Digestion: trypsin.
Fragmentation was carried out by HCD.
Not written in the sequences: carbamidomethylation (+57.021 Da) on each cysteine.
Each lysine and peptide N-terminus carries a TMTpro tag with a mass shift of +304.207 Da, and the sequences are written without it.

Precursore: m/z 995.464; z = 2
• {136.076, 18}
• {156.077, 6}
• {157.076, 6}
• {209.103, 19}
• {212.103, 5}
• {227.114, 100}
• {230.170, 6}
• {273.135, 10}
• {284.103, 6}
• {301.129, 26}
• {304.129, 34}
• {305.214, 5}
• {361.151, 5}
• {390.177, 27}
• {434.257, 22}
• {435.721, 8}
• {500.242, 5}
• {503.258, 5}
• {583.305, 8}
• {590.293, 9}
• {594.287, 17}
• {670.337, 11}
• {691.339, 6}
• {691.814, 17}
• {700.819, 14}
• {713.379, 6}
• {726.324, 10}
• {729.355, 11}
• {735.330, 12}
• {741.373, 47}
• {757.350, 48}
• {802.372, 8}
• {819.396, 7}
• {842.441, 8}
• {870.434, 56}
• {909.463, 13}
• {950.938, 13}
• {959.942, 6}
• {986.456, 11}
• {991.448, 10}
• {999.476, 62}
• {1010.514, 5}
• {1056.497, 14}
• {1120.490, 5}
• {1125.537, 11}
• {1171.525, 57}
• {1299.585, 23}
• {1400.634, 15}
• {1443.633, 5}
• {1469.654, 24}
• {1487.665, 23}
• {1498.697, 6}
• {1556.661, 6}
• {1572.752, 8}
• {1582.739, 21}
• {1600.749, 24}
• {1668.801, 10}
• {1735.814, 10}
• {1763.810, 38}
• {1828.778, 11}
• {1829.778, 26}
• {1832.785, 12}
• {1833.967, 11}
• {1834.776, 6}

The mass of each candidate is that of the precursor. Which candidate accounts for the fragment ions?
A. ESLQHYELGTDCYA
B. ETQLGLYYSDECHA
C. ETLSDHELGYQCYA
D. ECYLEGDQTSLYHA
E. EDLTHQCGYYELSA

Best fit: D
Matched b and y ions by option: 5 for A, 5 for B, 3 for C, 22 for D and 4 for E.

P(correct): 99%
Annotation: [(136.076, "imm Y"), (209.103, "y2-H2O"), (227.114, "y2"), (273.135, "int. YH-CO"), (301.129, "int. YH"), (305.214, "intact tag"), (390.177, "y3"), (434.257, "b1"), (503.258, "y4"), (590.293, "y5"), (594.287, "b2"), (691.339, "y6"), (729.355, "a3"), (757.350, "b3"), (802.372, "y7-NH3"), (819.396, "y7"), (842.441, "a4"), (870.434, "b4"), (950.938, "b13^2"), (986.456, "precursor-H2O^2"), (991.448, "y9"), (999.476, "b5"), (1056.497, "b6"), (1120.490, "y10"), (1171.525, "b7"), (1299.585, "b8"), (1400.634, "b9"), (1469.654, "b10-H2O"), (1487.665, "b10"), (1556.661, "y13"), (1572.752, "a11"), (1582.739, "b11-H2O"), (1600.749, "b11"), (1735.814, "a12"), (1763.810, "b12")]